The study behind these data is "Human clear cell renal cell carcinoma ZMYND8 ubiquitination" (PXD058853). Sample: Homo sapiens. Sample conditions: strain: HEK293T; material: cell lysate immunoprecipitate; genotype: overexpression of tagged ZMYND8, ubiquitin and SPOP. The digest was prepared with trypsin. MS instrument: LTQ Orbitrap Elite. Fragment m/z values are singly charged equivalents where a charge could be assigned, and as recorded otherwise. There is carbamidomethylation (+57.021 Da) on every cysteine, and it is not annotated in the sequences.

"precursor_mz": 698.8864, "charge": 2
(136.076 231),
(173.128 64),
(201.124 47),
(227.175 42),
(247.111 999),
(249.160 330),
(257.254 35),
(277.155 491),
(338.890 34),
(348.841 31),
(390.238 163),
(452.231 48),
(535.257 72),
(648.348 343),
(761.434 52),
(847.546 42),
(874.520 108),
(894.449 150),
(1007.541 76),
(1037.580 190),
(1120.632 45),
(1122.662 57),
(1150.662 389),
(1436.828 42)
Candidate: YLILPVHSNIPM
Confidence: very likely
Calculated mass: 1395.7584 Da
Mass error: -0.1 ppm
Share of listed intensity explained: 85%
Bonds covered: 5 of 11
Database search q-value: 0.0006
From protein: ATP-dependent RNA helicase DHX30 (DHX30, Q7L2E3)
Position in protein: 699-710
Protein's organism: Homo sapiens
Order taken from the database: Y1-L2, P5-N9, P11-M12
Peak assignments:
136.08: immonium Y
227.18: internal-LI
247.11: y2
249.16: a2
277.16: b2
390.24: b3
648.35: internal-PVHSNI
894.45: y8
1007.54: y9
1037.58: b9
1122.66: a10
1150.66: b10